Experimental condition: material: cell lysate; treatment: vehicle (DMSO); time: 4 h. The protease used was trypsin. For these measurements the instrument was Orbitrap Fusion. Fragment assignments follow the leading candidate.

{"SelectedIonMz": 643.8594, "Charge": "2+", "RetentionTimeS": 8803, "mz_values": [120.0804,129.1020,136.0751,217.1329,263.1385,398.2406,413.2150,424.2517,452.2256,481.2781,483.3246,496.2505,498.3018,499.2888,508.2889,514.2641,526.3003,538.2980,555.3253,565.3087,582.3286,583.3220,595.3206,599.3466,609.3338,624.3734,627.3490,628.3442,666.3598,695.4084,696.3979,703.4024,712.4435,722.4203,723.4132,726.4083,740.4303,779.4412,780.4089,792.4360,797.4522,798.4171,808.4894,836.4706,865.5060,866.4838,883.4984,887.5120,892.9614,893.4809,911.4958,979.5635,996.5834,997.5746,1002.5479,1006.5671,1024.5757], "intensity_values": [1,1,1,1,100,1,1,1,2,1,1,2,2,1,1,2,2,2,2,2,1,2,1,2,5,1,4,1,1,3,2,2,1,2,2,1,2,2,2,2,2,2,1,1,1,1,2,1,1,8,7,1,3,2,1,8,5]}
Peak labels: 263.1385 = y2; 893.4809 = b12-H2O; 1006.5671 = b13-H2O; 911.4958 = b12; 1024.5757 = b13; 609.3338 = b8-H2O; 627.3490 = b8; 996.5834 = a13; 722.4203 = b9-H2O; 740.4303 = b9; 779.4412 = b10-H2O; 538.2980 = b7-H2O; 883.4984 = a12; 797.4522 = b10; 120.0804 = Imm-F; 481.2781 = b6-H2O; 836.4706 = b11-H2O; 424.2517 = b5-H2O; 499.2888 = b6
Plausible peptides:
1) LTGGLGGALGGGLPF (confidence 0.90)
Modifications: none
Molecular formula: C59H95N15O17
Mass error: +0.9 ppm
Matched intensity: 73%
Backbone bonds with an ion: 6 of 14